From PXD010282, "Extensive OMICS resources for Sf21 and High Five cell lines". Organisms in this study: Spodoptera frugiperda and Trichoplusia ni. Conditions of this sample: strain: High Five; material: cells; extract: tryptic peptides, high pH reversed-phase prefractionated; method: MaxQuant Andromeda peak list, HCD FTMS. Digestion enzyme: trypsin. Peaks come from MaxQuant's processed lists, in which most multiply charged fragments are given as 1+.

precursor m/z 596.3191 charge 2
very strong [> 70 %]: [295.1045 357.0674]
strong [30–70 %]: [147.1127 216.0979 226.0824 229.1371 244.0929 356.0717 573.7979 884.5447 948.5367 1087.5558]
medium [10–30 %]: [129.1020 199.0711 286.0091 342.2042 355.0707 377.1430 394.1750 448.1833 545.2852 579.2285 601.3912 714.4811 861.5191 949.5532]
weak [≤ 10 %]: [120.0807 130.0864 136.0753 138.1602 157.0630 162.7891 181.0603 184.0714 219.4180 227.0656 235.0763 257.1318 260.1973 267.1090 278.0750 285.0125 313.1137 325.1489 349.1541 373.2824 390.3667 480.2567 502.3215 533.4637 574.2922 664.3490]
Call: NESM[+15.9949]IVEIIK (prob. 99%)
PTMs: oxidation on M4; Molecular formula: C51H90N12O18S; Mass error: +1.7 ppm; Explained intensity: 39%; Bond coverage: 8 of 9; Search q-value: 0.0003; Organism: Trichoplusia ni; Observed mass: 1190.624 Da; Order taken from the database: N1-E2
Fragment annotation: 129.1020 y1-H2O, 130.0864 y1-NH3, 147.1127 y1, 216.0979 a2, 226.0824 b2-H2O, 227.0656 b2-NH3, 244.0929 b2, 260.1973 y2, 313.1137 b3-H2O, 342.2042 IVE internal, 373.2824 y3, 502.3215 y4, 601.3912 y5, 714.4811 y6, 861.5191 y7, 884.5447 y8-CH4SO, 948.5367 y8